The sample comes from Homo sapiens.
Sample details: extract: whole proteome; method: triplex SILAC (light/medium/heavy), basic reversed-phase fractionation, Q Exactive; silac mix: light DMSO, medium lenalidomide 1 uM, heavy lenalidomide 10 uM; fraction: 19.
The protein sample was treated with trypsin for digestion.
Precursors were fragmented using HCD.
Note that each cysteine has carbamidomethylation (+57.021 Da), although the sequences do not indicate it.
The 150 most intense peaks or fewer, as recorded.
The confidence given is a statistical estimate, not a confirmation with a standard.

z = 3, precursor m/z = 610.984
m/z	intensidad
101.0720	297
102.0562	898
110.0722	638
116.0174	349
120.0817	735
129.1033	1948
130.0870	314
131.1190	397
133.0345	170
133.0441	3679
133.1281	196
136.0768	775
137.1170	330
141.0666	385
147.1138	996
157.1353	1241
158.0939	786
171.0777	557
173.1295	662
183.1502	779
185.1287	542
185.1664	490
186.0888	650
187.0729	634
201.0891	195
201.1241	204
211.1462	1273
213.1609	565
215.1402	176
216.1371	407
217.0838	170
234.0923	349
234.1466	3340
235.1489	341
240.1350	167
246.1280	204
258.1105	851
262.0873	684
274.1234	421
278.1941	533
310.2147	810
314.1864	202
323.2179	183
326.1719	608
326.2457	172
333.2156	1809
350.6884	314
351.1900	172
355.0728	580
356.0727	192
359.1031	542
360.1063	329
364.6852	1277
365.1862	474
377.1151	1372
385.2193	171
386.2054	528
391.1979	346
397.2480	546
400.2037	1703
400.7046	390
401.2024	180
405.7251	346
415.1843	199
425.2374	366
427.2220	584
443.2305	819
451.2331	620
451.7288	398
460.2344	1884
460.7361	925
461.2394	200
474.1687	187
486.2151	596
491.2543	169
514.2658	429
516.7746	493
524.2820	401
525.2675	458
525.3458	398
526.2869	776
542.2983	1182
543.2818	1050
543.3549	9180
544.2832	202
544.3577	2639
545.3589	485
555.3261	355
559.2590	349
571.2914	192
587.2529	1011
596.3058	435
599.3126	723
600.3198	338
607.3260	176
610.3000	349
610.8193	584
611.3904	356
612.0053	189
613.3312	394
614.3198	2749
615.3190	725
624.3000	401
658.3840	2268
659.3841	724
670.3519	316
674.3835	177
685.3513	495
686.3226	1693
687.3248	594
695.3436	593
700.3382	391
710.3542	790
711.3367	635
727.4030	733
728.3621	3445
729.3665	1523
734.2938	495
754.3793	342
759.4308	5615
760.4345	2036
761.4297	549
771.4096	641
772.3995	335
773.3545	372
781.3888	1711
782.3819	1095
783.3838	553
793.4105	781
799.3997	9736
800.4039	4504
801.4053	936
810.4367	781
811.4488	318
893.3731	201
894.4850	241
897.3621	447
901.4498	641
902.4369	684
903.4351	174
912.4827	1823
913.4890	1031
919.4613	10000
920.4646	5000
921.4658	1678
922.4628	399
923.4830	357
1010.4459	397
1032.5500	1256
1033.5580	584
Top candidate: NAKEVGEAICTDPLVSK
Estimated confidence: 0.99
Runners-up: none
Formula: C77H131N21O28S | Calculated mass: 1829.9193 Da | Intensity explained: 76% | Protein: Succinate-semialdehyde dehydrogenase, mitochondrial (ALDH5A1, P51649) | Species: Homo sapiens | Neutral mass: 1829.930 Da | Order not fixed by the main ion series: N1-A2, G6-E7, P13-L14
Peak annotations: y1 +K (147.1138), y2 +S (234.1466), y3 +V (333.2156), y5 +PL (543.3549), y6 +D (658.3840), y7 +T (759.4308), y8 +C (919.4613), y8++ (460.2344), y9 +I (1032.5500), y9++ (516.7746), b2 +NA (186.0888), b3 +K (314.1864), b4 +E (443.2305), b5 +V (542.2983), b7 +GE (728.3621), b7++ (364.6852), b8 +A (799.3997), b8++ (400.2037), b9 +I (912.4827), y1-H2O (129.1033), y1-NH3 (130.0870), y2-H2O (216.1371), y4-NH3++ (215.1402), y5-H2O (525.3458), y8-H2O (901.4498), y8-NH3 (902.4369), y8-H2O++ (451.2331), b5-H2O (524.2820), b5-NH3 (525.2675), b7-H2O (710.3542), b7-NH3 (711.3367), b8-H2O (781.3888), b8-H2O++ (391.1979), a2 (158.0939), a8 (771.4096), AI-CO internal (157.1353), PL-CO internal (183.1502), AI internal (185.1287), LV-CO internal (185.1664), GE internal (187.0729), EA internal (201.0891), PL internal (211.1462), LV internal (213.1609), TD internal (217.0838), CT-CO internal (234.0923), IC-CO internal (246.1280), GEA internal (258.1105), CT internal (262.0873), IC internal (274.1234), PLV internal (310.2147), DPL internal (326.1719), CTD-H2O internal (359.1031), CTD internal (377.1151), PLVS internal (397.2480), EVGE internal (415.1843), TDPL internal (427.2220), CTDP internal (474.1687), immonium E (102.0562), immonium C(cam) (133.0441), y2 iso1 (235.1489), b7++ iso1 (365.1862), b8++ iso1 (400.7046), b8++ iso2 (401.2024), y8++ iso1 (460.7361), y8++ iso2 (461.2394), y5 iso1 (544.3577), y5 iso2 (545.3589), y6 iso1 (659.3841), b7 iso1 (729.3665), y7 iso1 (760.4345), b8 iso1 (800.4039), b8 iso2 (801.4053), y8-NH3 iso1 (903.4351), b9 iso1 (913.4890), y8 iso1 (920.4646), y8 iso2 (921.4658), y8 iso3 (922.4628), y9 iso1 (1033.5580)